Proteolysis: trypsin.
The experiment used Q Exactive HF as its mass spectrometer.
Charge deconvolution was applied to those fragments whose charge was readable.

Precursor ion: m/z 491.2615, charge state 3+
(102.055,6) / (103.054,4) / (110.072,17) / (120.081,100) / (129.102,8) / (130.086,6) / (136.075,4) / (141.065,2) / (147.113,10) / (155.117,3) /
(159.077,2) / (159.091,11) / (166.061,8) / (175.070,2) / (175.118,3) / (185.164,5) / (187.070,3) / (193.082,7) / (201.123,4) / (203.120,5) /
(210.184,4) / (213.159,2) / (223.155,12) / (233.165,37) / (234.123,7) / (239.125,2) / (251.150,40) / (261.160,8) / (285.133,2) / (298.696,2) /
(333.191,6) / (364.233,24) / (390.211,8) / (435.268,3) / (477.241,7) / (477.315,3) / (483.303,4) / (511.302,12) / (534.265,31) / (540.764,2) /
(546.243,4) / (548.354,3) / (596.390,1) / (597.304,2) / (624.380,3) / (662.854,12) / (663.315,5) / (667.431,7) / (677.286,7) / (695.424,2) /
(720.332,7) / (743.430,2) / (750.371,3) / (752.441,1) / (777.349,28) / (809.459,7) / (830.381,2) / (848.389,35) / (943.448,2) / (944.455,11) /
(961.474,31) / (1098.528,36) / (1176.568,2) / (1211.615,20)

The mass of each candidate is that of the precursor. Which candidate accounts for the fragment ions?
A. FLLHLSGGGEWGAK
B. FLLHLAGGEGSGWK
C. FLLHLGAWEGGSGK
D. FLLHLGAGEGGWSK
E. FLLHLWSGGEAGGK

B, that is, FLLHLAGGEGSGWK. Per candidate, the matched b and y ions number 9 for A, 20 for B, 11 for C, 16 for D and 9 for E.

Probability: 99%
Ions assigned: y1 +K 147.113, y2 +W 333.191, y3 +G 390.211, y4 +S 477.241, y4(2+) 239.125, y5 +G 534.265, y6 +E 663.315, y7 +G 720.332, y8 +G 777.349, y9 +A 848.389, y10 +L 961.474, y11 +H 1098.528, y12 +L 1211.615, y13(2+) +L 662.854, b2 +FL 261.160, b4 +LH 511.302, b5 +L 624.380, b6 +A 695.424, b7 +G 752.441, b8 +G 809.459, y1-H2O 129.102, y1-NH3 130.086, y9-H2O 830.381, y10-H2O 943.448, y10-NH3 944.455, y11-H2O(2+) 540.764, y12-H2O(2+) 597.304, a2 233.165, a4 483.303, a5 596.390, a6 667.431, int. GE-CO 159.077, int. GE 187.070, int. LH-CO 223.155, int. LH 251.150, int. LLH 364.233, int. LHLA 435.268, int. LLHL 477.315, imm E 102.055, imm H 110.072, imm F 120.081, imm W 159.091